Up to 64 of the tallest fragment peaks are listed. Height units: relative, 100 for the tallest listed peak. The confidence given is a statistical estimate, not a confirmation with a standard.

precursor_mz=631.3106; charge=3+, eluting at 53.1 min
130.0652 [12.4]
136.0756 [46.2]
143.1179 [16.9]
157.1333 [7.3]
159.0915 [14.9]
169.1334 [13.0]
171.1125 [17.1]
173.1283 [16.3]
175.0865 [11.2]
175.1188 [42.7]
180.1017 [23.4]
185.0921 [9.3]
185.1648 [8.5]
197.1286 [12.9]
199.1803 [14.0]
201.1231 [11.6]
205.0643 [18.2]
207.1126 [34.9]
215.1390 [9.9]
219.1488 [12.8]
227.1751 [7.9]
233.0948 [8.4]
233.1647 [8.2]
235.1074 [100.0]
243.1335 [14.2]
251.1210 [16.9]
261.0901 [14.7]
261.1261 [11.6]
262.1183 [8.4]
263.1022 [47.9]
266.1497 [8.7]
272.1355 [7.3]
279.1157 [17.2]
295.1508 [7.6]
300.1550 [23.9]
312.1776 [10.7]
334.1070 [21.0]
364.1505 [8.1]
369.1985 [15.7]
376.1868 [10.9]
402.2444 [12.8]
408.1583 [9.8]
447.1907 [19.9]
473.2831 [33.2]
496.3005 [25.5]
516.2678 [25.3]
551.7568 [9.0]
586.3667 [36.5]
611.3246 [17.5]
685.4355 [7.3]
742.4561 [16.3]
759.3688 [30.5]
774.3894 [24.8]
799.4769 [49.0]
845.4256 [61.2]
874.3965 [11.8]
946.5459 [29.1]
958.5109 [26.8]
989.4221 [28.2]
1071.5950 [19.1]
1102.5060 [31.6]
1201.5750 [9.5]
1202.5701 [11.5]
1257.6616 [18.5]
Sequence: LGLEMFVLDDGWFGHR
Assignment confidence: low, 50%
Lower-ranked matches: LGIEMFVLDDGWFGHR [low, 50%]
Leucine and isoleucine cannot be told apart here.
Explained peaks under the best match: y1 (175.1188); y2 (312.1776); y3 (369.1985); y4 (516.2678); y6 (759.3688); y7 (874.3965); y8 (989.4221); y9 (1102.5060); y9++ (551.7568); y10 (1201.5750); b2 (171.1125); y2-NH3 (295.1508); a2 (143.1179); internal-GLE (300.1550); internal-EMF (408.1583); W immonium (159.0915); y10 isotope (1202.5701)
Looks chimeric with: DFILM(ox)GELIAYDALHR (3+, m/z 631.66): b2 (263.1022); b3 (376.1868); y4 (496.3005); y5 (611.3246); y6 (774.3894); y7 (845.4256); y8 (958.5109); y9 (1071.5950); y11 (1257.6616)

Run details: Enzyme: trypsin. Setup: Q Exactive, HCD.